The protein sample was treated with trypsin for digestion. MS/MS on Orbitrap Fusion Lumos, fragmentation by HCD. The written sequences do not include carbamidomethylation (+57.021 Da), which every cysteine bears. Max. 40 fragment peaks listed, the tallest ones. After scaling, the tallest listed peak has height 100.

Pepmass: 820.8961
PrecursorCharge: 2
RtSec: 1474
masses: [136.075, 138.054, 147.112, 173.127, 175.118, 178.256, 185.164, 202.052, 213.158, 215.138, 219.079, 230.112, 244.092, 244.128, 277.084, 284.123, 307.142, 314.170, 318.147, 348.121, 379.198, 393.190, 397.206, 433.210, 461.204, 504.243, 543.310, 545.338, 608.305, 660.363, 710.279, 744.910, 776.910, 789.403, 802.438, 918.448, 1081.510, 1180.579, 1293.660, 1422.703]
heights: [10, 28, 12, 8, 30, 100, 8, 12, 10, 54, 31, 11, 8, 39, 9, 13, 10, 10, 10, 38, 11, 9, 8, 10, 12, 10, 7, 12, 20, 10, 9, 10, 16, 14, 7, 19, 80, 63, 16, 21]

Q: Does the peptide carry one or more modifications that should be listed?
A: Yes, report oxidation on M2.

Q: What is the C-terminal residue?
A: R, that is, arginine.

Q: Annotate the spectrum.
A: 1081.510 y8 | 1180.579 y9 | 348.121 b3 | 219.079 b2 | 175.118 y1 | 1422.703 y11 | 918.448 y7 | 1293.660 y10 | 789.403 y6 | 284.123 b3-CH4SO | 461.204 b4 | 545.338 y4 | 213.158 internal IV | 433.210 a4 | 660.363 y5 | 136.075 imm Y | 277.084 internal M(+15.99)E | 185.164 internal IV-CO | 397.206 b4-CH4SO

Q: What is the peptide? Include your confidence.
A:
* AM(+15.99)EIVYEEDELKR, 99%